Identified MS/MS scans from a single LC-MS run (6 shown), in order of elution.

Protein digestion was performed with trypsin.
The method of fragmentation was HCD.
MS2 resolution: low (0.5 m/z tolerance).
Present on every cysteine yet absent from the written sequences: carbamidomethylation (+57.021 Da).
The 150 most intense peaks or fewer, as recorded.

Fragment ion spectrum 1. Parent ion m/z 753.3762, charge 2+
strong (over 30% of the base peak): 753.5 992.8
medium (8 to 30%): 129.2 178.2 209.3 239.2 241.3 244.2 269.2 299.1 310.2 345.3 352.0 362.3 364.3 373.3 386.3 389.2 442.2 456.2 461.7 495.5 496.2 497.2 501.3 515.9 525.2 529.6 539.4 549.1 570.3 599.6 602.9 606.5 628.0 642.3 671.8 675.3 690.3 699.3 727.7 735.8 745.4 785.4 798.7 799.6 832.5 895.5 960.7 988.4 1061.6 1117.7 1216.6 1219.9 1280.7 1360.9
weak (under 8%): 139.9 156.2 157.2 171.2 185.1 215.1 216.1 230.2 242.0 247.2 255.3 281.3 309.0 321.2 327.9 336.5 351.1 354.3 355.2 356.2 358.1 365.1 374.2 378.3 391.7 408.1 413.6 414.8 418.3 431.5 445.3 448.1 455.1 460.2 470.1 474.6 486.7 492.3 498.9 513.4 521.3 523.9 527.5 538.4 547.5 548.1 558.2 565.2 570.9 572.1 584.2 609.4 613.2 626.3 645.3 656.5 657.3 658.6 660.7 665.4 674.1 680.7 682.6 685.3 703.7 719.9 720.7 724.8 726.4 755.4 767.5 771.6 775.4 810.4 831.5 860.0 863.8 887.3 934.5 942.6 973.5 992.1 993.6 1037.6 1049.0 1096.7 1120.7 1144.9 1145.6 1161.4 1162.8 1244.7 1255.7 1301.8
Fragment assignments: 1061.6 = y10; 269.2 = b4-H2O; 785.4 = b9-H2O; 960.7 = y9; 129.2 = b2 or y1-H2O; 675.3 = b8; 657.3 = b8-H2O; 460.2 = y4; 724.8 = y15^2+; 445.3 = b6; 942.6 = y9-H2O; 831.5 = y8; 775.4 = a9
Top candidate: GASAGTTEQGADVTIK
Chance of being right: 90%
Order not shown by the fragments: A2-T6, Q9-D12, V13-K16

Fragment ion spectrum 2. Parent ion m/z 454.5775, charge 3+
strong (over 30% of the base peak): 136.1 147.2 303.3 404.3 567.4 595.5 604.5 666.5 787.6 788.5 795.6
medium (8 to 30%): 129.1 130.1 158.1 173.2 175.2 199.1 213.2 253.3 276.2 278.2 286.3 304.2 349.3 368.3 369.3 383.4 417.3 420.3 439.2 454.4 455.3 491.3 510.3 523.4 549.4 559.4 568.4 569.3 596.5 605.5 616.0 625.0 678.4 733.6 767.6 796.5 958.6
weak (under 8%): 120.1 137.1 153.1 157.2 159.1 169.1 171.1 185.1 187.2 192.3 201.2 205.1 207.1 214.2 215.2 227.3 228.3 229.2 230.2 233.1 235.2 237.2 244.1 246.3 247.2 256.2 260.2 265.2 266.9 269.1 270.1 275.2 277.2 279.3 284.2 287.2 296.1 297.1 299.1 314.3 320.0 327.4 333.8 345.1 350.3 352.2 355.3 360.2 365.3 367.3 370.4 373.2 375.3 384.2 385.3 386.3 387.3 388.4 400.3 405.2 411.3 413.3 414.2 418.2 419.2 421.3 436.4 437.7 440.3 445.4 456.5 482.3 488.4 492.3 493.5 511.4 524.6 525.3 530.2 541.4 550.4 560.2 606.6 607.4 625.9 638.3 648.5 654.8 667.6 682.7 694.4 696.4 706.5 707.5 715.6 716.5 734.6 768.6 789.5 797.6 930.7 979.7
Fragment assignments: 136.1 = imm. Y; 404.3 = y4; 795.6 = b7; 567.4 = y5; 595.5 = b5; 303.3 = y3; 666.5 = b6; 175.2 = y1; 383.4 = b3; 796.5 = b7 13C; 625.0 = y11^2+; 549.4 = y5-H2O; 958.6 = b8; 678.4 = y6-H2O; 596.5 = b5 13C; 616.0 = y11-H2O^2+; 667.6 = b6 13C; 405.2 = y4 13C; 227.3 = b2; 246.3 = y2; 550.4 = y5-H2O 13C; 696.4 = y6
Top candidate: LLRPDAEYTGAR
Chance of being right: 99%
Order not shown by the fragments: P4-D5

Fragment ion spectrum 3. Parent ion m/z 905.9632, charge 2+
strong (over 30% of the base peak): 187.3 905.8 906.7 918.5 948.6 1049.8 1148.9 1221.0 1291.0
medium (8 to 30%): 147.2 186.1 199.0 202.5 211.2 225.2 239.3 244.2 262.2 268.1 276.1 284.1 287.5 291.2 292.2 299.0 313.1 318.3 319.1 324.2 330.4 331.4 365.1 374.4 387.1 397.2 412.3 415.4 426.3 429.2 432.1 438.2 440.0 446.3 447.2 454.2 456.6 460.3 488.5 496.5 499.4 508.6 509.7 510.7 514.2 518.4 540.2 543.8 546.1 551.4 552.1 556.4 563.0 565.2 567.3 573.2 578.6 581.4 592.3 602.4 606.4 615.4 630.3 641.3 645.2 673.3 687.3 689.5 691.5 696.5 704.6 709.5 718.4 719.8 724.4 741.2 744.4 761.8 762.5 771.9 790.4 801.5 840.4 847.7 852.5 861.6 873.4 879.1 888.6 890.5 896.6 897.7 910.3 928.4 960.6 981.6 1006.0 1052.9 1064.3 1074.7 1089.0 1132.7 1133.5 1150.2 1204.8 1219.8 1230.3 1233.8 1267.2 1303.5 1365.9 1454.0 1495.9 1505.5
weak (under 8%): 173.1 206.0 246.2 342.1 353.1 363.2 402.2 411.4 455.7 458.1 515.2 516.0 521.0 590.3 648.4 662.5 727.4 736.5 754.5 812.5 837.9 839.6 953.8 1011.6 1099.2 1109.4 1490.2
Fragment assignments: 1049.8 = y11; 948.6 = y10; 1291.0 = y14; 1148.9 = y12; 592.3 = b7; 1219.8 = y13; 446.3 = y4; 331.4 = y3; 239.3 = b4-H2O; 790.4 = y8; 1454.0 = y15; 1365.9 = b16; 847.7 = y9; 147.2 = y1; 330.4 = a5; 762.5 = b9
Top candidate: AGAGTYAAVTTGSVGTDAIK
Chance of being right: 98%
Order not shown by the fragments: A1-T5, S13-T16, A18-I19

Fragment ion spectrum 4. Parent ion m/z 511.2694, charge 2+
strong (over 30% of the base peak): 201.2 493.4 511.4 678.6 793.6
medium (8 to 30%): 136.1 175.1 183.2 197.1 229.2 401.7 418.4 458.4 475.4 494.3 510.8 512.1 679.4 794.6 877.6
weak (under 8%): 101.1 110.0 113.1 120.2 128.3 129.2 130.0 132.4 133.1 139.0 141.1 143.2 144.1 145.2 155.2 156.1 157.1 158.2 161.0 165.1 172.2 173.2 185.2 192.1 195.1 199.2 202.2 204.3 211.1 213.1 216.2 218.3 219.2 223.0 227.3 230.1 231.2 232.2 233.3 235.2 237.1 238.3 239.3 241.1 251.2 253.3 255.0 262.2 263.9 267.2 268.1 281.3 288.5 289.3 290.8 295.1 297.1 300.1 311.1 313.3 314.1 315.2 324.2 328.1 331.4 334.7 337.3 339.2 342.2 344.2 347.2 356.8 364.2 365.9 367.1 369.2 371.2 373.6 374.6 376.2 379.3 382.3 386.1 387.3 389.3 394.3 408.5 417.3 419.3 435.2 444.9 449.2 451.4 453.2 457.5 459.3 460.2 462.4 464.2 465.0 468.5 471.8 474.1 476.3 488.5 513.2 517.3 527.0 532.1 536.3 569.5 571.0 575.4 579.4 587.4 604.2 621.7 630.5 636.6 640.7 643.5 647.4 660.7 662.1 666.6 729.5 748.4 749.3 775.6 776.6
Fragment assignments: 201.2 = a2; 793.6 = y7; 678.6 = y6; 458.4 = y4; 229.2 = b2; 175.1 = y1; 794.6 = y7 13C; 136.1 = imm. Y; 679.4 = y6 13C; 344.2 = b3; 459.3 = y4 13C
Top candidate: DLDGYGLLR
Chance of being right: 99%
Order not shown by the fragments: D1-L2, G4-Y5, G6-L8

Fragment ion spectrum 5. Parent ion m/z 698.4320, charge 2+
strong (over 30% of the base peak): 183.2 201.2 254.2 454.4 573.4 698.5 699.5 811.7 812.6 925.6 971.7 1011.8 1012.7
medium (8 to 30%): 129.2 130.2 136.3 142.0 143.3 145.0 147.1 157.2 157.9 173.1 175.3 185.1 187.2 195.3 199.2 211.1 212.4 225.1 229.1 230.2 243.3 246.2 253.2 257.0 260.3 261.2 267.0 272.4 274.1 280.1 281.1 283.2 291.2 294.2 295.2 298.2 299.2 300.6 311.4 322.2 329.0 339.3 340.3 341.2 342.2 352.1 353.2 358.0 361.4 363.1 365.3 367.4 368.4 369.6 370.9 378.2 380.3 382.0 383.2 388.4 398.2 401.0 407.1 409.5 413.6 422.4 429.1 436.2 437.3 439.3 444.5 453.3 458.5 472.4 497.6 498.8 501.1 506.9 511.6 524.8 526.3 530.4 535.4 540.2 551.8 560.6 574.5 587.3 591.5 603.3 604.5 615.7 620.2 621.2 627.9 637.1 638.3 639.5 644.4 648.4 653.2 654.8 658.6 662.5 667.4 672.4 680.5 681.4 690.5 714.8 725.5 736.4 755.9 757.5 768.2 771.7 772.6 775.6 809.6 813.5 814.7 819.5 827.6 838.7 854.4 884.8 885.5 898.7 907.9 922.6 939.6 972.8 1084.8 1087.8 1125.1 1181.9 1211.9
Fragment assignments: 811.7 = y7; 1011.8 = y9; 812.6 = y7 13C; 1012.7 = y9 13C; 454.4 = b5-H2O or y4-H2O; 254.2 = b3-H2O; 272.4 = b3; 367.4 = b4-H2O; 185.1 = b2; 260.3 = y2; 1211.9 = y11; 472.4 = b5 or y4
Top candidate: ALSISLPNQVILK
Chance of being right: 99%
Order not shown by the fragments: A1-L2, S5-L6, P7-I11, L12-K13

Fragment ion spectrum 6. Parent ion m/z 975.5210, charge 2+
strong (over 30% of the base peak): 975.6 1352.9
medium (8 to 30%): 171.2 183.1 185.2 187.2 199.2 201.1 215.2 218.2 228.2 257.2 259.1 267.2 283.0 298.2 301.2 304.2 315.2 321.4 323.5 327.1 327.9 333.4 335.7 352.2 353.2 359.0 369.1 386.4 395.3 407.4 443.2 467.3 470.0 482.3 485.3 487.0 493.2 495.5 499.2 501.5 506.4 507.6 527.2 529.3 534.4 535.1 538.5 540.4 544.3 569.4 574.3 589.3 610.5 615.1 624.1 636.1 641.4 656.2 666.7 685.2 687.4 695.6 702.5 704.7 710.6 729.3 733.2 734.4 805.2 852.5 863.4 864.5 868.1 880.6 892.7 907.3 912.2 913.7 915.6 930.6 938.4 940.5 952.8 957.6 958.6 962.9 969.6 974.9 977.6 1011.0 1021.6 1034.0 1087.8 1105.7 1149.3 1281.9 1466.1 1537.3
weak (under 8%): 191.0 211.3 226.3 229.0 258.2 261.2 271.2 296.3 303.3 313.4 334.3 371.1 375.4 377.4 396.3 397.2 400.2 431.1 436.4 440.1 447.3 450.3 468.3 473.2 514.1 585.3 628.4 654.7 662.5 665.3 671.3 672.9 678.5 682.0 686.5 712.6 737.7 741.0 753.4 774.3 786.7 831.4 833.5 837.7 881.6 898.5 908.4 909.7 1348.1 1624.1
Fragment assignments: 1352.9 = y12; 228.2 = b2; 333.4 = y3; 1281.9 = y11; 1466.1 = y13; 485.3 = b5; 218.2 = y2; 641.4 = a7 or y11^2+; 930.6 = b9; 892.7 = y8; 1624.1 = y15; 211.3 = b2-NH3
Top candidate: INVSAIAFNQMTTLLDAK
Chance of being right: 99%
Order not shown by the fragments: I1-N2, S4-A5, F8-N9, M11-L15, A17-K18